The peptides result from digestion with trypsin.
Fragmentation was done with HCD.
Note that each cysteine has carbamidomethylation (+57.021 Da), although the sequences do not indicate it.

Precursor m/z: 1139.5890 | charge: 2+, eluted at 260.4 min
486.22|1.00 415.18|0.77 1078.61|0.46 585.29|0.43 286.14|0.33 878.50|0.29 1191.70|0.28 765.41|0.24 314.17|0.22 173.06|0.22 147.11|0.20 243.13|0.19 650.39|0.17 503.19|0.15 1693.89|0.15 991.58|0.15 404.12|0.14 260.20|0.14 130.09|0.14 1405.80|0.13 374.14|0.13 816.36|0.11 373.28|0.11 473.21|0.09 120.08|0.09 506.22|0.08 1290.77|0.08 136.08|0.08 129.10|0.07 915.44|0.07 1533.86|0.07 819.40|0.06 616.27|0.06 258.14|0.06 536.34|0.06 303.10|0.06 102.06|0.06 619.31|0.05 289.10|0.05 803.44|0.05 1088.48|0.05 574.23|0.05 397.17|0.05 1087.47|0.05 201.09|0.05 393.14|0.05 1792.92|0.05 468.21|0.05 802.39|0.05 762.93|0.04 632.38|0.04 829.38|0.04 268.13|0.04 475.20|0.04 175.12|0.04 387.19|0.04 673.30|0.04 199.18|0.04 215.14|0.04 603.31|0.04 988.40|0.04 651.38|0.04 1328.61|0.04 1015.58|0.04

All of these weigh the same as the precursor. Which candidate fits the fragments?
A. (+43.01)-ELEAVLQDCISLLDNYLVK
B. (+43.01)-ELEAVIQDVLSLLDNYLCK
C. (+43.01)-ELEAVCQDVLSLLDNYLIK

(C)

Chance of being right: 99%
Marked peaks:
147.11: y1
260.20: y2
373.28: y3
536.34: y4
650.39: y5
765.41: y6
878.50: y7
991.58: y8
1078.61: y9
1191.70: y10
1290.77: y11
1405.80: y12
1533.86: y13
1693.89: y14
173.06: b1
286.14: b2
415.18: b3
486.22: b4
585.29: b5
988.40: b8
1087.47: b9
129.10: y1-18
130.09: y1-17
268.13: b2-18
397.17: b3-18
468.21: b4-18
258.14: a2
387.19: a3
201.09: internal EA
215.14: internal LE-28
243.13: internal LE
289.10: internal CQ
314.17: internal LEA
393.14: internal DNY
404.12: internal CQD
503.19: internal VCQD
506.22: internal LDNY
102.06: imm(E)
136.08: imm(Y)
1088.48: b9 iso1